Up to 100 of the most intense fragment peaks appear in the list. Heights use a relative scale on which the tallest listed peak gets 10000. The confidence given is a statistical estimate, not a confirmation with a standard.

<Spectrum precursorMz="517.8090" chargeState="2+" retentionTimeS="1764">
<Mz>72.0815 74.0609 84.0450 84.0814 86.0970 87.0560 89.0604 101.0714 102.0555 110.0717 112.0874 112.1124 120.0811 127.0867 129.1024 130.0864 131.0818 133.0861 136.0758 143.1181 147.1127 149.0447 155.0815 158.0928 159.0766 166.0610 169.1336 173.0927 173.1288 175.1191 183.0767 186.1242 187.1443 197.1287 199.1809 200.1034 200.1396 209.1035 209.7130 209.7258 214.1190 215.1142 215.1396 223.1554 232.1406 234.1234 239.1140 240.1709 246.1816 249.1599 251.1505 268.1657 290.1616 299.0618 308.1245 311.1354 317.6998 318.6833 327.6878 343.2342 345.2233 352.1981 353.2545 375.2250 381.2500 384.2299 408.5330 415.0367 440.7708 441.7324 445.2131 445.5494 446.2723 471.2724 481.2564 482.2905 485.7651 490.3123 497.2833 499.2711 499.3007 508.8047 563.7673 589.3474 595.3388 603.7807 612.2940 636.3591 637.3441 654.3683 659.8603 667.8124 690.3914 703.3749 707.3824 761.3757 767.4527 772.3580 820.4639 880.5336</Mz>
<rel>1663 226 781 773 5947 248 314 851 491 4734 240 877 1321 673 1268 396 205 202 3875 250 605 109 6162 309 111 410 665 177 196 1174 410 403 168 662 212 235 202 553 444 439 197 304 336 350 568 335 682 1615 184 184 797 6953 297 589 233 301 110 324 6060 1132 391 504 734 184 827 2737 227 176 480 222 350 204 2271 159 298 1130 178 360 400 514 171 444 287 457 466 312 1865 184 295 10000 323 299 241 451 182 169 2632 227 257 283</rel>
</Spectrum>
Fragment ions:
175.1191	y1
232.1406	y2
345.2233	y3
446.2723	y4
654.3683	y6
327.6878	y6(2+)
767.4527	y7
384.2299	y7(2+)
880.5336	y8
440.7708	y8(2+)
155.0815	b2
268.1657	b3
381.2500	b4
589.3474	b6
690.3914	b7
158.0928	y1-NH3
215.1142	y2-NH3
499.3007	y5-H2O
636.3591	y6-H2O
637.3441	y6-NH3
318.6833	y6-H2O(2+)
375.2250	y7-H2O(2+)
127.0867	a2
240.1709	a3
353.2545	a4
508.8047	p-H2O(2+)
173.0927	int. AT
187.1443	int. TI-CO
197.1287	int. TI-H2O
209.1035	int. HA
215.1396	int. TI
223.1554	int. IH-CO
251.1505	int. IH
74.0609	T immonium
86.0970	L/I immonium
110.0717	H immonium
112.0874	R-NH3 immonium
Candidate: [Delta:H(2)C(2)]-AGIIHATIGR
Confidence in the match: 0.70
Other contenders: other (confidence 0.30)

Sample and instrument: This one is from Cupriavidus necator H16. Sample conditions: strain: H16 (DSM 428); genome: GCA_000009285.2; material: whole cells; setting: chemostat steady state; medium: minimal medium, ammonium limitation (fructose carbon source); dilution rate: 0.25 per hour. Digestion protease: trypsin. For these measurements the instrument was Q Exactive HF and fragmentation was done by HCD.